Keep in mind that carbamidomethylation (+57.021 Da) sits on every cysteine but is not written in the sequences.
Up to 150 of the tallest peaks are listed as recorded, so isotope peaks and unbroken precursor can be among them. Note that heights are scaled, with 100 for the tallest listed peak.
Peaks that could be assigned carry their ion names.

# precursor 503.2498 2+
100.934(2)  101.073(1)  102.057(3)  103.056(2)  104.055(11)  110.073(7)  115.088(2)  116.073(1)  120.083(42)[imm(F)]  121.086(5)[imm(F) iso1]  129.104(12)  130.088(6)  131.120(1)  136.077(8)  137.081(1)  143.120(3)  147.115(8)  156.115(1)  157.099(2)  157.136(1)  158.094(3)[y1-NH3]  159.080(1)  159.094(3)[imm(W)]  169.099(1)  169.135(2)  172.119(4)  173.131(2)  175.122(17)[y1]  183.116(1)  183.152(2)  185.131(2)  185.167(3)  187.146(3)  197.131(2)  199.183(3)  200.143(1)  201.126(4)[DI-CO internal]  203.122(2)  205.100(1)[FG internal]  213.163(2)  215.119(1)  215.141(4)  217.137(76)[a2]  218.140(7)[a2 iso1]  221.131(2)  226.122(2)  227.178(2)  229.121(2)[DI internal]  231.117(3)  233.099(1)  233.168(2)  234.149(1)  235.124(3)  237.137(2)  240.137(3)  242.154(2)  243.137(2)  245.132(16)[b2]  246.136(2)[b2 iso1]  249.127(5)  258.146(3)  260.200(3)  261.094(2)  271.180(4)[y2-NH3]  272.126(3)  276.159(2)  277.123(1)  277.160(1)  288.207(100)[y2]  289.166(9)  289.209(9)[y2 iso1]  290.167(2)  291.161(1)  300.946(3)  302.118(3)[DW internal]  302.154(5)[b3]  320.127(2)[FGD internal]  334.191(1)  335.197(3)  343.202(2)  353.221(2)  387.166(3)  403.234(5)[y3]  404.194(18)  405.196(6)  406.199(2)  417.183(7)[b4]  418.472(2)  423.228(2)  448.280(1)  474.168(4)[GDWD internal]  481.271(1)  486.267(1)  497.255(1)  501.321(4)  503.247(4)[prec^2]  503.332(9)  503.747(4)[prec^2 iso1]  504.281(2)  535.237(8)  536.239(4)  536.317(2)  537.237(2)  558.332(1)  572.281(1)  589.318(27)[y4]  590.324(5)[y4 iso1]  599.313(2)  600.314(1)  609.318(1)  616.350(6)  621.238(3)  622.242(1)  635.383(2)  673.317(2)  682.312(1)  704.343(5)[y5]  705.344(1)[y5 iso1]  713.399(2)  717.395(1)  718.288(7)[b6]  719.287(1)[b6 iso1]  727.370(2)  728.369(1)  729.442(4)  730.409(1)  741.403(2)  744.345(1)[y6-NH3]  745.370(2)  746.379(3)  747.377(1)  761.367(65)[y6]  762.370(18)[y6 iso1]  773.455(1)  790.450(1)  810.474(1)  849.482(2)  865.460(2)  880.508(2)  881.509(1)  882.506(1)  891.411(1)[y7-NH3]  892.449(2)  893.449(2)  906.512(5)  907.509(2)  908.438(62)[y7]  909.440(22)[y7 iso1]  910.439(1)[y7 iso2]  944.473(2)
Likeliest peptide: PFGDWDIR, 99%
Chemical formula: C47H64N12O13; Calculated monoisotopic mass: 1004.4716 Da; Error: +13.4 ppm; Explained intensity: 64%; Backbone bonds with an ion: 7 of 7; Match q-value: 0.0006; Precursor neutral mass: 1004.485 Da; Stretches of unproven order: none

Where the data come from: Recorded for this sample: material: bacterial cells; medium: meat simulation medium; time: exponential growth phase. enzyme=trypsin. Instrument used: Q Exactive HF-X. Fragmentation used: HCD.